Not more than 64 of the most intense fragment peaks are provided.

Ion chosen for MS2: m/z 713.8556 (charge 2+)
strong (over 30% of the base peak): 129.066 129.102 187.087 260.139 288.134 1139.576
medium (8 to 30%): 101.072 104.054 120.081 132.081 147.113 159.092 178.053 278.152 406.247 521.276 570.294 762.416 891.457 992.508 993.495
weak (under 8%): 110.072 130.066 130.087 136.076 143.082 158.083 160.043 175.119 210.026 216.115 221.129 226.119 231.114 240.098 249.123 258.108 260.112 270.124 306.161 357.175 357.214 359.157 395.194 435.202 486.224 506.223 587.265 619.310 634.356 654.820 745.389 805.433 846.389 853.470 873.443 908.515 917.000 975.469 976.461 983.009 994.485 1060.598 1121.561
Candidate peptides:
1) TWFTEQLDKMK (secure)
Elemental formula: C65H99N15O19S; Theoretical neutral mass: 1425.6962 Da; Mass error: +0.3 ppm; Explained intensity: 70%; Cleavages seen: 9 of 10
What each peak is:
101.072 → Imm-Q
104.054 → Imm-M
120.081 → Imm-F
129.102 → y1-H2O
130.087 → y1-NH3
147.113 → y1
159.092 → Imm-W
221.129 → int(FT-CO)
231.114 → int(FT-H2O)
240.098 → int(EQ-H2O)
249.123 → int(FT)
258.108 → int(EQ)
260.139 → a2
270.124 → b2-H2O
278.152 → y2
288.134 → b2
357.175 → int(QLD)
357.214 → int(LDK)
359.157 → int(TEQ)
406.247 → y3
435.202 → b3
506.223 → int(FTEQ)
521.276 → y4
570.294 → y9^2
634.356 → y5
654.820 → y10-NH3^2
745.389 → y6-NH3
762.416 → y6
873.443 → y7-H2O
891.457 → y7
975.469 → y8-NH3
992.508 → y8
1121.561 → y9-H2O
1139.576 → y9

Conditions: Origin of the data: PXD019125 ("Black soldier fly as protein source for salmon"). Source species: Salmo salar. The digestion used trypsin. Which instrument and fragmentation? Q Exactive and HCD.